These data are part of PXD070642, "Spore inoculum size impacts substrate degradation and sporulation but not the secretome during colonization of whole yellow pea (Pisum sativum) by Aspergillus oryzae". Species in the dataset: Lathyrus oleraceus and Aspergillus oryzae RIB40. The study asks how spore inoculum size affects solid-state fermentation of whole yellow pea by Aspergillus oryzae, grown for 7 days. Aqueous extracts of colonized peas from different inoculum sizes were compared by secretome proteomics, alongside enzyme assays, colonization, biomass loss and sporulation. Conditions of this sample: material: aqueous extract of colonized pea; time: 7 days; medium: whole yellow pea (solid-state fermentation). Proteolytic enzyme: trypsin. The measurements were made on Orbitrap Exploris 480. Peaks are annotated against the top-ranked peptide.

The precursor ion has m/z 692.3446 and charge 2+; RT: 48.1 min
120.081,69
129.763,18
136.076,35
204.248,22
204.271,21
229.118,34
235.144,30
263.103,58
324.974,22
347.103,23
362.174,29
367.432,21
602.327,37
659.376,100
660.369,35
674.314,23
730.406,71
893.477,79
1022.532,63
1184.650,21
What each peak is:
Imm-F: 120.08
Imm-Y: 136.08
int VE: 229.12
b2: 263.10
b3: 362.17
y7: 659.38
y8: 730.41
y9: 893.48
y10: 1022.53
Call: FDVEYAPVGTSAK
Conf.: 90%
Formula: C63H94N14O21
Calculated monoisotopic mass: 1382.6718 Da
Error: +2.1 ppm
Explained intensity: 66%
Cleavages seen: 5 of 12
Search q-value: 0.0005
Organism: Aspergillus oryzae
Neutral mass: 1382.675 Da
Stretches of unproven order: F1-D2, P7-K13